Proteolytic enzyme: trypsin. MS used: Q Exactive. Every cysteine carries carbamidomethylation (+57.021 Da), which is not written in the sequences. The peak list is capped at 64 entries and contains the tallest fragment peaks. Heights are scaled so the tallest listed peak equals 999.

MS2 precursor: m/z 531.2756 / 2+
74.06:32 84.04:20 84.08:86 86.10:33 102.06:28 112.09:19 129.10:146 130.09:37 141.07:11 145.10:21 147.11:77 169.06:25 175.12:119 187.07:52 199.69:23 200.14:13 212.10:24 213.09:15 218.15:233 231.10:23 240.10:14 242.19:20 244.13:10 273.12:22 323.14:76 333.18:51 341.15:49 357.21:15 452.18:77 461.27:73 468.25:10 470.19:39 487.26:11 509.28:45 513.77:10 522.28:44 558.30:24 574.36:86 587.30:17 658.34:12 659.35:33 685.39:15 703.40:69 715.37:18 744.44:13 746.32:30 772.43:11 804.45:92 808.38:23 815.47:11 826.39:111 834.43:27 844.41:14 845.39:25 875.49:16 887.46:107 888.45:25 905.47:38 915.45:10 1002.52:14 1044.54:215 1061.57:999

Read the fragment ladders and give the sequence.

With m/z 531.2756 and charge 2+, the precursor has a neutral mass of 1060.537 Da.

y ions in order from the C-terminus, measured from water plus a proton (19.018):
y1 147.11: +128.09 = K
y2 218.15: +71.04 = A
y3 333.18: +115.03 = D
y4 461.27: +128.09 = K
y5 574.36: +113.09 = L/I
y6 703.40: +129.04 = E
y7 804.45: +101.05 = T
y8 875.49: +71.04 = A
How far from the last y ion to MH+? 186.05 = perhaps A + D, or E + G (order unknown)

Starting from a proton (1.007), the b series reads from the N-terminus:
b ion 187.07: +186.06 = perhaps W, or A + D, or E + G (order unknown)
b ion 844.41: +657.34 = a gap, left open
b ion 915.45: +71.04 = A
How far from the last b ion to MH+ minus water? 128.08 = K

Reading, N- to C-terminus: [gap 186.06]ATELKDAK (unresolved stretches are given as masses). L is written for L/I.

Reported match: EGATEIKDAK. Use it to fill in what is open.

EG weighs 186.064, for the gap of 186.06.
Whole peptide: calculated 1060.540 Da, measured 1060.537.

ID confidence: 0.99
Fragment ions: 74.06 immonium T, 84.04 immonium E-H2O, 84.08 immonium K-NH3, 86.10 immonium L/I, 102.06 a1, 129.10 y1-H2O, 130.09 y1-NH3, 147.11 y1, 169.06 b2-H2O, 187.07 b2, 200.14 y2-H2O, 218.15 y2, 240.10 b3-H2O, 333.18 y3, 341.15 b4-H2O, 357.21 int(IKD), 461.27 y4, 470.19 b5-H2O, 522.28 prec-H2O^2+, 574.36 y5, 685.39 y6-H2O, 703.40 y6, 804.45 y7, 826.39 b8-H2O, 844.41 b8, 875.49 y8, 915.45 b9